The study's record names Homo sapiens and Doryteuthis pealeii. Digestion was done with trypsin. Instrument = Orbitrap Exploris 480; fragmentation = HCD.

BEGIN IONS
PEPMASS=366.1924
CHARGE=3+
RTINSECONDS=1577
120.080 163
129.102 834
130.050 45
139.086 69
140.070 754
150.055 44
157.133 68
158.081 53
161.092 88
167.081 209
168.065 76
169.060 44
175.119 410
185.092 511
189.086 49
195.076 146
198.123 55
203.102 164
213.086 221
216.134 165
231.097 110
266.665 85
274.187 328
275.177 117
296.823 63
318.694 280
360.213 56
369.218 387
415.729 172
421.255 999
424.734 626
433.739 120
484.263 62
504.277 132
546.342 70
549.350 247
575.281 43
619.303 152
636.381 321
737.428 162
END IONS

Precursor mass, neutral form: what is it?
Neutral mass: 1095.555 Da; formula: (m/z − 1.00728) × 3.

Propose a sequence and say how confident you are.
ETETKYGIR
Estimated probability: 99%

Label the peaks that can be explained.
y7-H2O^2 = 424.734; y1 = 175.119; y6^2 = 369.218; y5 = 636.381; y5^2 = 318.694; b2-H2O = 213.086; a2 = 203.102; y6 = 737.428; y7^2 = 433.739; b2 = 231.097; y8^2 = 484.263; y6-H2O^2 = 360.213

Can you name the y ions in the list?
y1, y5, y6, y7 and y8.

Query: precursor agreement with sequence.
Calculation gives m/z 366.1926, hence an error of -0.6 ppm.